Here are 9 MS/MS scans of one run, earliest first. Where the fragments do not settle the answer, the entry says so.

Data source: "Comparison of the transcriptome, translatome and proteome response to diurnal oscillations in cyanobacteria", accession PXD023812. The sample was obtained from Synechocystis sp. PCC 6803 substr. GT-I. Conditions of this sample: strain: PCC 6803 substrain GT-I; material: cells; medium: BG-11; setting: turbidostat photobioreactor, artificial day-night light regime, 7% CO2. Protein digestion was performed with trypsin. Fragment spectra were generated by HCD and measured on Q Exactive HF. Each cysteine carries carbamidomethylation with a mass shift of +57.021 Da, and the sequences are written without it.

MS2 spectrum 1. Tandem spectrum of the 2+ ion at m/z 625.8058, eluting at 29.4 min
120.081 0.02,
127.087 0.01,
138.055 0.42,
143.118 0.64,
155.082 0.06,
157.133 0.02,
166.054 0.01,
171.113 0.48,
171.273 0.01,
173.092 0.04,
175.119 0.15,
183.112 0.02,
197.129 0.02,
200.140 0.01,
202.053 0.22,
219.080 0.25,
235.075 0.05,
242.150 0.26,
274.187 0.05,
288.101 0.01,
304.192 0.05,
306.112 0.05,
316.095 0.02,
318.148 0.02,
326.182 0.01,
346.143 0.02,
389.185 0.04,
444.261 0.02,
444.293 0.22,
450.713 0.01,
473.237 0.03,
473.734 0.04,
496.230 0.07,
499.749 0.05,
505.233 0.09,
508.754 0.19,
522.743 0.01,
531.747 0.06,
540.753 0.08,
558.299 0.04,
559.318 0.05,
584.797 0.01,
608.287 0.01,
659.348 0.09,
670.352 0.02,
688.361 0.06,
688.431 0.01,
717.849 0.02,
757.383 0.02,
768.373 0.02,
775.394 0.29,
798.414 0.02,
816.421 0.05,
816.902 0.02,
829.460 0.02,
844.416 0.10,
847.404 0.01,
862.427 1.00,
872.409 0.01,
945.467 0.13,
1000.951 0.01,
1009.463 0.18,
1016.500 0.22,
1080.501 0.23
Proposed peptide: AVAM[Oxidation]SST[Formyl]DGLVR
Certainty: 90%
Molecular formula: C50H87N15O20S; Error: -0.2 ppm; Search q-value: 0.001; Order not fixed by the main ion series: A1-V2, G9-L10
Assigned peaks: a2 at 143.118, b2 at 171.113, y1 at 175.119, internal AM[Oxidation] at 219.080, internal M[Oxidation]S at 235.075, b3 at 242.150, y2 at 274.187, internal AM[Oxidation]S-H2O at 288.101, internal AM[Oxidation]S at 306.112, internal VAM[Oxidation] at 318.148, b4 at 389.185, y4 at 444.293, y9-CH4SO²⁺ at 473.237, y9-CH4SO²⁺ M+1 at 473.734, y9-H2O²⁺ at 496.230, y9²⁺ at 505.233, y10-CH4SO²⁺ at 508.754, y10-H2O²⁺ at 531.747, y10²⁺ at 540.753, y5 at 559.318, y6-H2O at 670.352, y6 at 688.361, y7-H2O at 757.383, y7 at 775.394, y8-H2O at 844.416, y8 at 862.427, y9-CH4SO at 945.467, y9 at 1009.463, y10-CH4SO at 1016.500, y10 at 1080.501

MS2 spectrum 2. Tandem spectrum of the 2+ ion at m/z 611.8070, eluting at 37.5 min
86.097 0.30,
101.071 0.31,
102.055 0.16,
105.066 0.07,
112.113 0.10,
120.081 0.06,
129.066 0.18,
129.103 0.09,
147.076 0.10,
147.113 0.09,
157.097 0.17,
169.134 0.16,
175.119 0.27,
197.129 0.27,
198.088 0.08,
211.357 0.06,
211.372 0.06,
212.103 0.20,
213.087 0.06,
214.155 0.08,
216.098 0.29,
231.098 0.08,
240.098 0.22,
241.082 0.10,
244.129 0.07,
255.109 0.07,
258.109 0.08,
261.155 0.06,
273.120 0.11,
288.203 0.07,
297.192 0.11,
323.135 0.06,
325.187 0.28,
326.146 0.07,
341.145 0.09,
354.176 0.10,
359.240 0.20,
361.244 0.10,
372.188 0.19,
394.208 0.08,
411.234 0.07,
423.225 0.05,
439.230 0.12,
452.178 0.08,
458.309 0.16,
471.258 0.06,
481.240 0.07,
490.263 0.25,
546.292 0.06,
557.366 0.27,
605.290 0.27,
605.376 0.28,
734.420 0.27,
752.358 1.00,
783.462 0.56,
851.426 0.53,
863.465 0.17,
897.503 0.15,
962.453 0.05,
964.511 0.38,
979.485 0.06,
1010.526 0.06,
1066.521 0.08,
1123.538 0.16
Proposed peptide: VGSQVFDS[Formyl]SLR
Certainty: 45%
Close rivals: VGSQVFDSS[Formyl]LR (confidence 45%)
The peaks do not settle the modification site.
Assigned peaks (top candidate): imm(L/I) at 86.097, imm(Q) at 101.071, imm(F) at 120.081, a2 at 129.103, b2 at 157.097, y1 at 175.119, b3 at 244.129, internal GSQ-H2O at 255.109, internal GSQ at 273.120, y2 at 288.203, b4-H2O at 354.176, b4 at 372.188, b5 at 471.258, y8-H2O²⁺ at 481.240, y4 at 490.263, y5 at 605.290, y6 at 752.358, y7 at 851.426, y8-NH3 at 962.453, y8 at 979.485, y9 at 1066.521, y10 at 1123.538

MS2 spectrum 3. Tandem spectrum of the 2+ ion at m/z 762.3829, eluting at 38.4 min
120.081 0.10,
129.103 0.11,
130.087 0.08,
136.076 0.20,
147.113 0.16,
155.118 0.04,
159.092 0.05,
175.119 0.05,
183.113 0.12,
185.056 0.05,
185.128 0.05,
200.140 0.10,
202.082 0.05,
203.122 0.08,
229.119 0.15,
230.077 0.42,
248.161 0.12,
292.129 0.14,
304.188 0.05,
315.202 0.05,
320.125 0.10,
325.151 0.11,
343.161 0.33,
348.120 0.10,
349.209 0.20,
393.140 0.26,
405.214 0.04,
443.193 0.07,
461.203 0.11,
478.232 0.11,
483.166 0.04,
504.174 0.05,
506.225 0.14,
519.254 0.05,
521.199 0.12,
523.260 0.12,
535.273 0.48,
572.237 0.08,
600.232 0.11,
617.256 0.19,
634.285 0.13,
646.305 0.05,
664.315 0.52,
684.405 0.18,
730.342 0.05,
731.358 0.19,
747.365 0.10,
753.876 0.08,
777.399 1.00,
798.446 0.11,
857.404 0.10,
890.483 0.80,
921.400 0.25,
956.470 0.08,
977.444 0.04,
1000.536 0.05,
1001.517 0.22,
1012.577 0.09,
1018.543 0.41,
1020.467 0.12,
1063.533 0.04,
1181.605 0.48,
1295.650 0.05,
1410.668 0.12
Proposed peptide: LN[Deamidated]NYQIIEGETTK
Certainty: 99%
Molecular formula: C66H106N16O25; Error: -0.2 ppm; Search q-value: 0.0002; Order not fixed by the main ion series: G9-E10
Assigned peaks: y1-H2O at 129.103, y1-NH3 at 130.087, imm(Y) at 136.076, y1 at 147.113, internal N[Deamidated]N-CO at 202.082, b2 at 229.119, internal N[Deamidated]N at 230.077, y2 at 248.161, internal YQ at 292.129, b3-H2O at 325.151, b3 at 343.161, y3 at 349.209, internal N[Deamidated]NY at 393.140, internal YQI at 405.214, a4 at 478.232, b4 at 506.225, internal NYQI at 519.254, internal N[Deamidated]NYQ at 521.199, y5 at 535.273, b5-NH3 at 617.256, b5 at 634.285, y6-H2O at 646.305, y6 at 664.315, b6-NH3 at 730.342, b6 at 747.365, prec-NH3²⁺ at 753.876, y7 at 777.399, y8 at 890.483, y9-H2O at 1000.536, y9-NH3 at 1001.517, y9 at 1018.543, y10 at 1181.605, y11 at 1295.650, y12 at 1410.668

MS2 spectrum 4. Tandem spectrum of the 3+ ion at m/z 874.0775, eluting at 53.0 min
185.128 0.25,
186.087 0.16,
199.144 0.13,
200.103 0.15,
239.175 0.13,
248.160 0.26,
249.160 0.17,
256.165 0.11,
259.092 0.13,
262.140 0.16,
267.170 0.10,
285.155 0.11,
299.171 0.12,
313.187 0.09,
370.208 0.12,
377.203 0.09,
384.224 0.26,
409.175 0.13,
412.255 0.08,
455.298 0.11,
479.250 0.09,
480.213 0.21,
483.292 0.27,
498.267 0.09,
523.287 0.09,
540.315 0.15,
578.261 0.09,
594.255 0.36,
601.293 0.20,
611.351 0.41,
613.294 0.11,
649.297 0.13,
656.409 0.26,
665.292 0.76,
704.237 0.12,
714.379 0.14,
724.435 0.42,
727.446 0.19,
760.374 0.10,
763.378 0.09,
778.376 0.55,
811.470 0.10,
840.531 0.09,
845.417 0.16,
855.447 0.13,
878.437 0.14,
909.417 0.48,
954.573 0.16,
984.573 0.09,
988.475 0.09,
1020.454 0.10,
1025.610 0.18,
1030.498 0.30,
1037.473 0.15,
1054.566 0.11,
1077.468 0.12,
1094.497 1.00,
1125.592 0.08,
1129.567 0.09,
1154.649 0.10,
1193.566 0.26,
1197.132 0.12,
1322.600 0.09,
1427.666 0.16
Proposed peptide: AIAQVGAISAGN[Deamidated]DEEVGQMIANAM[Oxidation]DK
Certainty: 95%
Molecular formula: C107H178N30O42S2; Error: -1.9 ppm; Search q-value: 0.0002; Order not fixed by the main ion series: A1-I2, A10-E14, D25-K26
Assigned peaks: b2 at 185.128, internal GQ at 186.087, internal AQ at 200.103, b3 at 256.165, internal EE at 259.092, y2 at 262.140, internal QVG at 285.155, internal AQV at 299.171, internal IAQ at 313.187, internal IANA at 370.208, b4 at 384.224, y3 at 409.175, internal IAQV at 412.255, a5 at 455.298, y4 at 480.213, b5 at 483.292, b6-NH3 at 523.287, b6 at 540.315, y5 at 594.255, y6-CH4SO at 601.293, b7 at 611.351, y6 at 665.292, y7-CH4SO at 714.379, b8 at 724.435, y7 at 778.376, b9 at 811.470, y8-CH4SO at 845.417, y8 at 909.417, y9-NH3 at 1020.454, y10-CH4SO at 1030.498, y9 at 1037.473, y10-NH3 at 1077.468, y10 at 1094.497, y11-CH4SO at 1129.567, y11 at 1193.566, y12 at 1322.600, b15 at 1427.666

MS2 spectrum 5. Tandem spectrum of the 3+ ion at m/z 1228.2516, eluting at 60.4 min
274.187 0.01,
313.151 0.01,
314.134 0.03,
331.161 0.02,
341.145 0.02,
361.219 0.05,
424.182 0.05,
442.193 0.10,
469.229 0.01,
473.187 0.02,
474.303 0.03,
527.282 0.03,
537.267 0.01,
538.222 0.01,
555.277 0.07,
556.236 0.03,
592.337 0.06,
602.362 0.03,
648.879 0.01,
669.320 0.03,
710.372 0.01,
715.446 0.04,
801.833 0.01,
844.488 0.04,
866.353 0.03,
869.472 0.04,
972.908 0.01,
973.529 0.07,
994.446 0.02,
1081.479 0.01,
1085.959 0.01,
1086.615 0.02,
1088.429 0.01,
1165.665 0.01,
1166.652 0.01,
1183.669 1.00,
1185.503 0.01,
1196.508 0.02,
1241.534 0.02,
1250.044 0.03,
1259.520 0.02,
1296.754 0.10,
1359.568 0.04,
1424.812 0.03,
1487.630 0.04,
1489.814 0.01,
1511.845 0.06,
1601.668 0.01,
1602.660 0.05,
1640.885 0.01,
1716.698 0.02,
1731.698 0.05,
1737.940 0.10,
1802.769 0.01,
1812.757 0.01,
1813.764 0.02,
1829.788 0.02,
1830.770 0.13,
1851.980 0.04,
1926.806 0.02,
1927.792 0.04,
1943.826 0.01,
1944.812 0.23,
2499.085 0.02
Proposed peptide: DLN[Deamidated]ELEAAHSDYQDEVNPESQIPIEELQLSVR at M+1
Certainty: 90%
Molecular formula: C157H245N41O61; Order not fixed by the main ion series: D1-E4, L5-H9, V31-R32
Assigned peaks: y2 at 274.187, internal PES at 314.134, internal NPE at 341.145, y3 at 361.219, internal PESQ at 442.193, internal PIEE at 469.229, b4 at 473.187, y4 at 474.303, internal PESQI at 555.277, y10²⁺ at 592.337, y5 at 602.362, y11²⁺ at 648.879, internal PIEELQ at 710.372, y6 at 715.446, b14²⁺ at 801.833, y7 at 844.488, b15²⁺ at 866.353, y15²⁺ at 869.472, b17²⁺ at 972.908, y8 at 973.529, b9 at 994.446, b10 at 1081.479, b19²⁺ at 1085.959, y9 at 1086.615, y10-H2O at 1165.665, y10 at 1183.669, b11 at 1196.508, b22-NH3²⁺ at 1241.534, b22²⁺ at 1250.044, y11 at 1296.754, b12 at 1359.568, y12 at 1424.812, b13 at 1487.630, y13 at 1511.845, b14 at 1602.660, y14 at 1640.885, b15 at 1731.698, y15 at 1737.940, a16 at 1802.769, b16-H2O at 1812.757, b16-H2O M+1 at 1813.764, b16 at 1830.770, y16 at 1851.980, b17-H2O at 1926.806, b17-NH3 at 1927.792, b17 at 1944.812, b22 at 2499.085

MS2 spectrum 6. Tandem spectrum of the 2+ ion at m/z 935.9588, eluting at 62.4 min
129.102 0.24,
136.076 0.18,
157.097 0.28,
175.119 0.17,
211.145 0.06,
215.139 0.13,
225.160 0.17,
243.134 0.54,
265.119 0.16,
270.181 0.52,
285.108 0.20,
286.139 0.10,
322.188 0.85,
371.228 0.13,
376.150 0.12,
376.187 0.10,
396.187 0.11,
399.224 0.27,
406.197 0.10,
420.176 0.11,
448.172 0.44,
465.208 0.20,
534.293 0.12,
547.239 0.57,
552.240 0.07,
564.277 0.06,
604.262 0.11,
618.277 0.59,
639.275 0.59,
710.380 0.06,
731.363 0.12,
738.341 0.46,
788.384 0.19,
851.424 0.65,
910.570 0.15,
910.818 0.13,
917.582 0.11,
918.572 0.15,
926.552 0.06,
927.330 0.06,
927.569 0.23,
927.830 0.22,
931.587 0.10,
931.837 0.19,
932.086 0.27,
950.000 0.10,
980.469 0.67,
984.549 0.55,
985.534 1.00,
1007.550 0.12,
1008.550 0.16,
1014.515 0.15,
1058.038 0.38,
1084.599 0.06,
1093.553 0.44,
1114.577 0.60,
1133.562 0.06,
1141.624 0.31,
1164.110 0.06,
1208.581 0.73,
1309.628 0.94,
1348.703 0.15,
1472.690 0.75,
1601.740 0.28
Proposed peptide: GVLEYTDLELVSS[Formyl]DFR
Certainty: 70%
Close rivals: GVLEYTDLELVS[Formyl]SDFR (confidence 10%)
The peaks do not settle the modification site.
Assigned peaks (top candidate): a2 at 129.102, imm(Y) at 136.076, b2 at 157.097, y1 at 175.119, internal LE-CO at 215.139, internal LE at 243.134, internal YT at 265.119, b3 at 270.181, y2 at 322.188, a4 at 371.228, b4 at 399.224, internal LEY at 406.197, y4 at 552.240, y5 at 639.275, y6 at 738.341, y7 at 851.424, y8 at 980.469, y9 at 1093.553, y10 at 1208.581, y11 at 1309.628, y12 at 1472.690, y13 at 1601.740

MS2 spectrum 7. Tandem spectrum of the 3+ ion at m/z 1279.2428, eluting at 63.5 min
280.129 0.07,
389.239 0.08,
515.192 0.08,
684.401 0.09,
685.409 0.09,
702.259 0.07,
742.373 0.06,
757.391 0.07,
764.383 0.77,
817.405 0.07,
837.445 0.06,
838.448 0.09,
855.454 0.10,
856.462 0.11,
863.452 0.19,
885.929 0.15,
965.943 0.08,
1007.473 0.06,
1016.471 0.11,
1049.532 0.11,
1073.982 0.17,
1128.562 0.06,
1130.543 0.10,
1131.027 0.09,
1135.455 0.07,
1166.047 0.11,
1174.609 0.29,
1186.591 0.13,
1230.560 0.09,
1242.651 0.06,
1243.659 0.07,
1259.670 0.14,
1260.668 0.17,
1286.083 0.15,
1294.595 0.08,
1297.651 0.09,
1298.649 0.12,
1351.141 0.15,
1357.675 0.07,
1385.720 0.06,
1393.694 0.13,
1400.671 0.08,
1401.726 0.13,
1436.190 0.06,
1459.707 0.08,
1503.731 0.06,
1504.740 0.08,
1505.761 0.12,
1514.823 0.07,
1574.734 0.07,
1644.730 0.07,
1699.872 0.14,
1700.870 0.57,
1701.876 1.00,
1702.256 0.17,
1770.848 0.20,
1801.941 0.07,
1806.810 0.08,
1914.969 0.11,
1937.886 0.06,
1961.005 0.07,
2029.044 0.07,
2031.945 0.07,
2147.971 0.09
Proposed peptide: AFSQN[Deamidated]GDDEAVIQEAIDTCPVDCIHWVPYDELK
Certainty: 75%
Assigned peaks: y3 at 389.239, y6 at 764.383, y7 at 863.452, y14²⁺ at 885.929, y15²⁺ at 965.943, y16-H2O²⁺ at 1007.473, y16²⁺ at 1016.471, y8 at 1049.532, y17²⁺ at 1073.982, b11 at 1135.455, y19²⁺ at 1166.047, y9 at 1186.591, y20²⁺ at 1230.560, y21-NH3²⁺ at 1286.083, y21²⁺ at 1294.595, y22²⁺ at 1351.141, y23²⁺ at 1400.671, y24²⁺ at 1436.190, y11 at 1459.707, y12 at 1574.734, y14 at 1770.848, y16 at 2031.945

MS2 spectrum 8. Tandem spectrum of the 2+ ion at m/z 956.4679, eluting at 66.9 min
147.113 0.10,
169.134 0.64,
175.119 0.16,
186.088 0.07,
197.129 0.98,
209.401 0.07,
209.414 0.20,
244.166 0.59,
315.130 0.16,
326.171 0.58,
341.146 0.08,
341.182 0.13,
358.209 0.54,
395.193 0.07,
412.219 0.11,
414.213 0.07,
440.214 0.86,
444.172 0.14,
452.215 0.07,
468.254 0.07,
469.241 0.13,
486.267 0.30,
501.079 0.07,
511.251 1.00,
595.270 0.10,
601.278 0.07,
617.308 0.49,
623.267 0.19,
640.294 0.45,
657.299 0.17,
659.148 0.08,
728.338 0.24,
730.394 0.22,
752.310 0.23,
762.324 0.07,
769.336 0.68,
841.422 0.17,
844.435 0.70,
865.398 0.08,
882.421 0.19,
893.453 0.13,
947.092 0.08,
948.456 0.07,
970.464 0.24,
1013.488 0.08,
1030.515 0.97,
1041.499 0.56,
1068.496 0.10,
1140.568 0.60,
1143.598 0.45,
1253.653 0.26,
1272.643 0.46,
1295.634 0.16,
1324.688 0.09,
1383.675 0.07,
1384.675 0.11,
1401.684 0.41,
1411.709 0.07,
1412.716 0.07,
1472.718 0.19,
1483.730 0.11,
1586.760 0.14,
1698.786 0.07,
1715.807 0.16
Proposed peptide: [Delta:H(2)C(2)]-VAENAEELWNLMQNPK
Certainty: 75%
Assigned peaks: y1 at 147.113, a2 at 169.134, internal NA at 186.088, b2 at 197.129, y2 at 244.166, internal AEN at 315.130, b3 at 326.171, y3-NH3 at 341.182, y3 at 358.209, a4 at 412.219, internal LWN at 414.213, b4 at 440.214, internal ENAE at 444.172, y4-H2O at 468.254, y4-NH3 at 469.241, y4 at 486.267, b5 at 511.251, y5 at 617.308, b6-NH3 at 623.267, b6 at 640.294, y6 at 730.394, b7-NH3 at 752.310, b7 at 769.336, y7 at 844.435, b8-NH3 at 865.398, b8 at 882.421, y8-NH3 at 1013.488, y8 at 1030.515, b9 at 1068.496, y9 at 1143.598, y10 at 1272.643, b11 at 1295.634, y11-H2O at 1383.675, y11-H2O M+1 at 1384.675, y11 at 1401.684, y12 at 1472.718, y13 at 1586.760, y14-NH3 at 1698.786, y14 at 1715.807

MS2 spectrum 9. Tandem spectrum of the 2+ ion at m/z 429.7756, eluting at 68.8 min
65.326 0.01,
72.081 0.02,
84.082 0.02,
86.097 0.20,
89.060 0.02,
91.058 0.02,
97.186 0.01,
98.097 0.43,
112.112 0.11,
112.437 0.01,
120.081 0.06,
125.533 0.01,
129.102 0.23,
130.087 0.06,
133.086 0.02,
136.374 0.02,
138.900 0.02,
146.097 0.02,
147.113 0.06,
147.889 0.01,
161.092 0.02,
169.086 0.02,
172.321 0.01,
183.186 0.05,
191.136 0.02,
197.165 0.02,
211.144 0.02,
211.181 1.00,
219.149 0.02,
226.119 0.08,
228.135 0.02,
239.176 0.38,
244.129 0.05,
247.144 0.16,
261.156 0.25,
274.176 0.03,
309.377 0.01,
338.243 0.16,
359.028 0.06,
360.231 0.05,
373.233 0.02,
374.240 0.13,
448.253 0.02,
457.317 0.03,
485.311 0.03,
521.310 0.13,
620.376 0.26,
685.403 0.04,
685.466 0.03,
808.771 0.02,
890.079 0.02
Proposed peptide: [Delta:H(2)C(2)]-LVVFLNK
Certainty: 85%
Error: -1.0 ppm; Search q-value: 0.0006; Order not fixed by the main ion series: L1-V2
Assigned peaks: imm(V) at 72.081, imm(K-NH3) at 84.082, imm(L/I) at 86.097, a1 at 112.112, imm(F) at 120.081, y1-H2O at 129.102, y1-NH3 at 130.087, y1 at 147.113, a2 at 211.181, internal VF-CO at 219.149, internal LN at 228.135, b2 at 239.176, y2-NH3 at 244.129, internal VF at 247.144, y2 at 261.156, b3 at 338.243, internal VFL at 360.231, y3 at 374.240, a4 at 457.317, b4 at 485.311, y4 at 521.310, y5 at 620.376